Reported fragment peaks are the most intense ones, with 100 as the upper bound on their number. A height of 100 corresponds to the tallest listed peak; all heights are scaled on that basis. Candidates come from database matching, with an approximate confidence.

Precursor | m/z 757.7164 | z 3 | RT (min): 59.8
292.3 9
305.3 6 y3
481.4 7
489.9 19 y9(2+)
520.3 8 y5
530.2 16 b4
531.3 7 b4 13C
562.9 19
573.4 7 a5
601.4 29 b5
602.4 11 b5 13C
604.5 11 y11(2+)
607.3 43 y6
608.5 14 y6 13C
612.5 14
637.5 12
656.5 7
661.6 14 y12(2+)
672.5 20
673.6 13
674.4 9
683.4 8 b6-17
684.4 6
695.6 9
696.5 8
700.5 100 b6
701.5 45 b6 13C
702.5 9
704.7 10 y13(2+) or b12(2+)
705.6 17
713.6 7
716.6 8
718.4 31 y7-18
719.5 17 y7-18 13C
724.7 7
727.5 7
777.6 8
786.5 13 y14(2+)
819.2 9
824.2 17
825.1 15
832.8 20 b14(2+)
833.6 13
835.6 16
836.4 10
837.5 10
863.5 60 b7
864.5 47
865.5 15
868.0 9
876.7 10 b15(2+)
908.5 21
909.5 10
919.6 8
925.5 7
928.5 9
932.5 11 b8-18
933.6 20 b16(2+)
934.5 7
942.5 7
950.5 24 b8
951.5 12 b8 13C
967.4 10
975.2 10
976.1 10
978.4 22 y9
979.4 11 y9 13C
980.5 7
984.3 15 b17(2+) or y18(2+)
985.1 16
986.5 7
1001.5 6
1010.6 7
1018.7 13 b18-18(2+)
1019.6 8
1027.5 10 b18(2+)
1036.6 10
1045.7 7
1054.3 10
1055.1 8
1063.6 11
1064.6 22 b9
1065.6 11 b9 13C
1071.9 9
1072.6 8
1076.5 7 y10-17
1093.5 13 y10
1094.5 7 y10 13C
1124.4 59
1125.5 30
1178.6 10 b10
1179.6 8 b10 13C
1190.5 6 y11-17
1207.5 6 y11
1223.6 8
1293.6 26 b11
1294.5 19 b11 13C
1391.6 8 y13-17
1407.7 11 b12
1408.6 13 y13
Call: FRILAVYSNNDNKESNTSAK - 99%
Mods: none | Calculated mass: 2270.1291 Da | Bond coverage: 14 of 19 | Organism: Drosophila melanogaster | Order not fixed by the main ion series: F1-L4, K13-E14, A19-K20

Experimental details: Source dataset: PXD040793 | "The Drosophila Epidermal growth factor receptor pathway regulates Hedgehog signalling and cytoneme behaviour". organism=Drosophila melanogaster. Experimental condition: material: whole larvae; genotype: act-Gal4, Gal80ts > UAS-Ihog-RFP; treatment: RFP-Trap pull-down of Ihog-RFP; time: 18 h transgene expression; extract: RFP-Trap immunoprecipitate. The digestion used trypsin. Mass spectrometer: LTQ Orbitrap Velos. Fragmentation method: CID. Fragment tolerance: 0.5 m/z.